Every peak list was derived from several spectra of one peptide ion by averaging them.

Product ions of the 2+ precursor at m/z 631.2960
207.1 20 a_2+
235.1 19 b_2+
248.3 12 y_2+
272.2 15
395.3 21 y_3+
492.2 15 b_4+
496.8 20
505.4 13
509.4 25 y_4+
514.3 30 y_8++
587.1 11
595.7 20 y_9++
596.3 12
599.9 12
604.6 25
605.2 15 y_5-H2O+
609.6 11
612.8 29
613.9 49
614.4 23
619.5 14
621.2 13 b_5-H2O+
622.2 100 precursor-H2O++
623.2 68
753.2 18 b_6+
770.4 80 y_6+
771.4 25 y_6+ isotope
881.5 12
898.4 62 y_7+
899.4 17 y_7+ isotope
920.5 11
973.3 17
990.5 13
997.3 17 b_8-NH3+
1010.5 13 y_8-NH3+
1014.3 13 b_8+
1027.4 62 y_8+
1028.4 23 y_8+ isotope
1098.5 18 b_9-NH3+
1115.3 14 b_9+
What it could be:
#1 AYEQFNNFTK, probability 0.99
Modifications: none; Molecular formula: C58H80N14O18; Monoisotopic mass: 1260.5775 Da; Share of listed intensity explained: 65%; Source protein: Structural maintenance of chromosomes protein 3 (psm3, O42649); Protein positions: 974-983; Species: Schizosaccharomyces pombe; Order not fixed by the main ion series: F5-N6

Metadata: Biological source: Schizosaccharomyces pombe. Fragmentation was carried out by CID. Fragment m/z values are accurate only to about 0.5.